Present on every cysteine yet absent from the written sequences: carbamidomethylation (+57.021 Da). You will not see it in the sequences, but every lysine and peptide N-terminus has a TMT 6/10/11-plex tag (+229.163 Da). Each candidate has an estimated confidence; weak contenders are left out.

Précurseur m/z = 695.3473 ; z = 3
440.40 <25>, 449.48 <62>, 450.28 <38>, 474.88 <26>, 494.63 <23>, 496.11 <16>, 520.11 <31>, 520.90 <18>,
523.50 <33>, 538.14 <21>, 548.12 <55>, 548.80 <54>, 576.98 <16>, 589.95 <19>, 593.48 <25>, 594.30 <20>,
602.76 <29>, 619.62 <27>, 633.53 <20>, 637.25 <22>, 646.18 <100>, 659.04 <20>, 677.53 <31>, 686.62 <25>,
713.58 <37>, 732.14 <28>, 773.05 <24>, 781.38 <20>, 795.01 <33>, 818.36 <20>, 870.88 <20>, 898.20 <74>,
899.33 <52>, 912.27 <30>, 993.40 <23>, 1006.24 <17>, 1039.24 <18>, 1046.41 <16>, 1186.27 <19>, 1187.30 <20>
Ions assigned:
* 496.11 = y4
* 898.20 = y8
* 449.48 = y8²⁺
* 523.50 = y9²⁺
* 870.88 = y14²⁺
* 713.58 = b10²⁺
* 795.01 = b11²⁺
* 912.27 = b13²⁺
* 633.53 = b8-H2O²⁺
* 440.40 = b5²⁺ or b2-NH3
* 899.33 = y8 isotope
Interpretation: NLFQFCFPAAYYASR
Est. probability: 90%
Mods: only the fixed ones | Formula: C96[13C]4H139N22[15N]O24S | Monoisotopic mass: 2083.0189 Da | Intensity explained: 33% | Source protein: Glucose-6-phosphatase 3 (G6pc3, Q6NSQ9) | Protein positions: 37-51 | Taxon: Mus musculus | Precursor neutral mass: 2083.020 Da

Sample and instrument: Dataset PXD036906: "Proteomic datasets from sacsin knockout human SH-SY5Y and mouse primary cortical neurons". Species: Mus musculus. Proteins were digested with trypsin. The data were collected using CID fragmentation. Fragment masses are of low resolution, good to about 0.5 m/z.